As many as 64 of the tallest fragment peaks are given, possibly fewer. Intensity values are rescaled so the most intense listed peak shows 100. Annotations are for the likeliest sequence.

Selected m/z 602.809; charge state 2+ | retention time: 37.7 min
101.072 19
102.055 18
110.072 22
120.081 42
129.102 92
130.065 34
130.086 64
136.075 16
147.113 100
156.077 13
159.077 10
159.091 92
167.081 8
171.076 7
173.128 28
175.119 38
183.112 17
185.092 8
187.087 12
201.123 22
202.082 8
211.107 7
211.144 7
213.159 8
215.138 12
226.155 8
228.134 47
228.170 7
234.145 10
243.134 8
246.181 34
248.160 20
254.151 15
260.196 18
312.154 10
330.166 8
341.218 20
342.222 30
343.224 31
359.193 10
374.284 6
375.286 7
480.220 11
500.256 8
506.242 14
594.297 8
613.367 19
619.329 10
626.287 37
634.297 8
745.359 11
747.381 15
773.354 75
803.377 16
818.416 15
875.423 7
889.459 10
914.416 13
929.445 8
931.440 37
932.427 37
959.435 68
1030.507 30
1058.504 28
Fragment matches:
147.11	y1
246.18	y2
626.29	b5
773.35	b6
959.44	b7
480.22	b7^2
1058.50	b8
129.10	y1-18
130.09	y1-17
228.17	y2-18
745.36	a6
931.44	a7
1030.51	a8
594.30	precursor-17^2
102.06	immonium E
120.08	immonium F
159.09	immonium W
Top hit: RPENEFWVK, very strong, 99%
Mods: none | Molecular formula: C56H81N15O15 | Matched intensity: 51% | Organism: Homo sapiens | Neutral mass: 1203.603 Da

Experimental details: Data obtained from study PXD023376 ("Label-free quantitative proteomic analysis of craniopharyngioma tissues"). The sample analysed here came from Homo sapiens. Conditions of this sample: material: tumor tissue; clinical group: adamantinomatous craniopharyngioma. Digestion protease: trypsin. MS/MS on Q Exactive Plus, fragmentation by HCD.